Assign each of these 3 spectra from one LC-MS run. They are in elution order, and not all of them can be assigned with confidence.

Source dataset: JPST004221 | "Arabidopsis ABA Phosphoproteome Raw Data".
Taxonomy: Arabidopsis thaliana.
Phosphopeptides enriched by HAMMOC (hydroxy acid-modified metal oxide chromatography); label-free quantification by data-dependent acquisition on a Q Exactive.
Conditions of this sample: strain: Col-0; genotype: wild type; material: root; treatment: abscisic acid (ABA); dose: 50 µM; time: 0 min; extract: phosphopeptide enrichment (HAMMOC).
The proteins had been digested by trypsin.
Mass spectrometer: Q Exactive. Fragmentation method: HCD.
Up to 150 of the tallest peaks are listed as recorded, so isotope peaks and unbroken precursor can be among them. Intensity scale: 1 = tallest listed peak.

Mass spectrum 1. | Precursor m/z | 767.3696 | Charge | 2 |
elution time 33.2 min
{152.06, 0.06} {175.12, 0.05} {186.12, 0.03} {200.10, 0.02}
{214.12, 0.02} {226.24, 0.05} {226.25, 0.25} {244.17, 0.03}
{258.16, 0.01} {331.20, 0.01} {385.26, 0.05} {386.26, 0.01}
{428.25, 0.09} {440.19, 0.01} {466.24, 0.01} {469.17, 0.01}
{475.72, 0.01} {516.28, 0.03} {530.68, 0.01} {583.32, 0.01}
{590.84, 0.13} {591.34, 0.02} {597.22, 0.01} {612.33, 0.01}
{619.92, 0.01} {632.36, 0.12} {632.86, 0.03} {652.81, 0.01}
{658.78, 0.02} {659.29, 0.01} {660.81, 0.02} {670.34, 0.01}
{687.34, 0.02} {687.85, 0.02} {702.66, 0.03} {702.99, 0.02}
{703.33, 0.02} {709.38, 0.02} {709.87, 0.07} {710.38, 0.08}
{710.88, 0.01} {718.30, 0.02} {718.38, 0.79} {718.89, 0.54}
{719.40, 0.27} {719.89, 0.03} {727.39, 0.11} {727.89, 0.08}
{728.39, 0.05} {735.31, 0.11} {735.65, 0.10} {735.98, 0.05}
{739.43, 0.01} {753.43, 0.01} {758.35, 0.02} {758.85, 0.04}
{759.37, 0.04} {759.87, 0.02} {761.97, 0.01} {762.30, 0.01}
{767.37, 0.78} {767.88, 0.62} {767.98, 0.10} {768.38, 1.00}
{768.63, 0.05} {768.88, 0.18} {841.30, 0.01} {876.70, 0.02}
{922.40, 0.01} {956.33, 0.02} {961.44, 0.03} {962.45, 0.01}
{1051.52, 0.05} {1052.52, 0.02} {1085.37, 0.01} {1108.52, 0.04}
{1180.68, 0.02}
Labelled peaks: none made
Possible sequences: unknown
Measured neutral mass: 1532.725 Da

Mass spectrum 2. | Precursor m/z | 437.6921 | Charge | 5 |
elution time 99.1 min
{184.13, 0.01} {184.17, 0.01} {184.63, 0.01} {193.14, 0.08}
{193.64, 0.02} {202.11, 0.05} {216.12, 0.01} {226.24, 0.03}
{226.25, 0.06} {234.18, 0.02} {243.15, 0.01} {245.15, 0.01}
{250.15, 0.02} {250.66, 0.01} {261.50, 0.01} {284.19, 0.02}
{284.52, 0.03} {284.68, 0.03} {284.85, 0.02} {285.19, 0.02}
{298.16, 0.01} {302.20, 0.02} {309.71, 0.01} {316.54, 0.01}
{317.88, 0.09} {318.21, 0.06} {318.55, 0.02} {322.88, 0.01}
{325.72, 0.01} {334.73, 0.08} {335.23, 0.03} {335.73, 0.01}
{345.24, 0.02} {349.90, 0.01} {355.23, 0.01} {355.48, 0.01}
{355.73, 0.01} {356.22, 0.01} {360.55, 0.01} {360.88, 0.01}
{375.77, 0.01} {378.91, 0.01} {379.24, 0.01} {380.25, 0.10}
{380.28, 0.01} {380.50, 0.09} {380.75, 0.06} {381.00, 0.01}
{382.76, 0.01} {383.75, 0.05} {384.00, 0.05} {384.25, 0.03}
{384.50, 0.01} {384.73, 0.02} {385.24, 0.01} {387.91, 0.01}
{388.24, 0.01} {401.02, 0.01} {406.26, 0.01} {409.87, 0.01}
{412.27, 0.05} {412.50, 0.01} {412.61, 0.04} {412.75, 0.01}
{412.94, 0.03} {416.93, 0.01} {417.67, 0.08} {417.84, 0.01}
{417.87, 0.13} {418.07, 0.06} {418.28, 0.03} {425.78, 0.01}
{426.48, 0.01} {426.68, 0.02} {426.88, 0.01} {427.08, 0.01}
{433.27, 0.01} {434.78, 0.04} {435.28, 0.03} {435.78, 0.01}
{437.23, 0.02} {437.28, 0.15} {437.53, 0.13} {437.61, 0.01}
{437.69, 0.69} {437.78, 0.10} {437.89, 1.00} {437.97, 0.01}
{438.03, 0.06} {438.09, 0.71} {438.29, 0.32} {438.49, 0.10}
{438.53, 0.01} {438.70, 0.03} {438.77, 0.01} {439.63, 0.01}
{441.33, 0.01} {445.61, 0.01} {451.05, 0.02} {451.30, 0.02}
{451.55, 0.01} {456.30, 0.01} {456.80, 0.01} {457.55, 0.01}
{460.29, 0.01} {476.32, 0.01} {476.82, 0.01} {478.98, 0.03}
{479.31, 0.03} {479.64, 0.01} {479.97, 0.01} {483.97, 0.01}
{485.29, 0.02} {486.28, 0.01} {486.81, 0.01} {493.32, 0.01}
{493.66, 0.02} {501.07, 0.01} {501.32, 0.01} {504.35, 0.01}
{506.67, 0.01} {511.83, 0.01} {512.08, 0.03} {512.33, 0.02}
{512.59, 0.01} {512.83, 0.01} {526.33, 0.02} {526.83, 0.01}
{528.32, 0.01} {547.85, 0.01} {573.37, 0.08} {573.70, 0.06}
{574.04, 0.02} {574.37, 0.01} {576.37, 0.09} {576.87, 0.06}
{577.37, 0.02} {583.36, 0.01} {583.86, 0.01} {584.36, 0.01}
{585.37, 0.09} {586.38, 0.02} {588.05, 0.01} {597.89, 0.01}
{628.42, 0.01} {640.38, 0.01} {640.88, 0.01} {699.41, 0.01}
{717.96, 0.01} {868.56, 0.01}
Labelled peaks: none made
Possible sequences: unknown
Measured neutral mass: 2183.424 Da

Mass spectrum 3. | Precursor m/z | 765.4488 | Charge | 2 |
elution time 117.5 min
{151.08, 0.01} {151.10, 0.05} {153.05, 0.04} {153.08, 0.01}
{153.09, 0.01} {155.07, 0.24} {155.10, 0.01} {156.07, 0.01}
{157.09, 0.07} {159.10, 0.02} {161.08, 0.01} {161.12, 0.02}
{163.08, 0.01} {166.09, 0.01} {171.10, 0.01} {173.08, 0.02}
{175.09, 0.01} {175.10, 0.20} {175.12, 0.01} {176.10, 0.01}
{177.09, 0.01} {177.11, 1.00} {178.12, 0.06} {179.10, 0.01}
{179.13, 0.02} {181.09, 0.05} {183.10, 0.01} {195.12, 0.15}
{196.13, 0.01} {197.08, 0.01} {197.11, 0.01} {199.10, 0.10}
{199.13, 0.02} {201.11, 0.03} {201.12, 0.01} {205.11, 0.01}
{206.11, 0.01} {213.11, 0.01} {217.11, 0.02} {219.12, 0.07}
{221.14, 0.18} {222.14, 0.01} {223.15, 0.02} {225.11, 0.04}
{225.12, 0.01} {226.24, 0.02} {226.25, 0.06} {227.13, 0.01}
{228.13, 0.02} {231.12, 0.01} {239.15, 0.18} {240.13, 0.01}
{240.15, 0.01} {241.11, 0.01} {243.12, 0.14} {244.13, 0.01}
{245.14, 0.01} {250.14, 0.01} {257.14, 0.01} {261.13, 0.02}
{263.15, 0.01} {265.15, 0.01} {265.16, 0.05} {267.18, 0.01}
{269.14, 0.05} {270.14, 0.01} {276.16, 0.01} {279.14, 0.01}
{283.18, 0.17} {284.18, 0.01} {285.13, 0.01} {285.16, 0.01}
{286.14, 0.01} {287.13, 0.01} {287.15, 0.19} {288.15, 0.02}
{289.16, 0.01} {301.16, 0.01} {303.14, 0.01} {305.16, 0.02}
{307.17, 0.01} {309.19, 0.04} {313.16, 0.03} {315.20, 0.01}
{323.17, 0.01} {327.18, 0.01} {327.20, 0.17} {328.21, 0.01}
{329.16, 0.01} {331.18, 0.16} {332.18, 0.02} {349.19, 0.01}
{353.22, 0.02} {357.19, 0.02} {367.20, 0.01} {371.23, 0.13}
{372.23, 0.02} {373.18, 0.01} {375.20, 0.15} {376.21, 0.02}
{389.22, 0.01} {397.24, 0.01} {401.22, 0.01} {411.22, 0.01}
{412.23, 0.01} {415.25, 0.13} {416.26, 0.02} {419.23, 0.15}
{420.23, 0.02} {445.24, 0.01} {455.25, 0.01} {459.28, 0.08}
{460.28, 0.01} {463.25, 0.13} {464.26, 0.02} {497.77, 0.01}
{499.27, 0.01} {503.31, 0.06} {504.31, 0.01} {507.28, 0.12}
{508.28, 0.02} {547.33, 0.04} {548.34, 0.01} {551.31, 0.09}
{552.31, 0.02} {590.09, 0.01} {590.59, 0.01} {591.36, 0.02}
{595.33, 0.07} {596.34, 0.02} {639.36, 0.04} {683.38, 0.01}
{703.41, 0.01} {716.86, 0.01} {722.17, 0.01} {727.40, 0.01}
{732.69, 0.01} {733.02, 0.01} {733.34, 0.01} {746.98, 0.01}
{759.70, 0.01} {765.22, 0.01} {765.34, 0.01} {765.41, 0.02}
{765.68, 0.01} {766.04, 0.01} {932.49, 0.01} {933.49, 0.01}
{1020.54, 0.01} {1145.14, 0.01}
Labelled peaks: none made
Possible sequences: unknown
Measured neutral mass: 1528.883 Da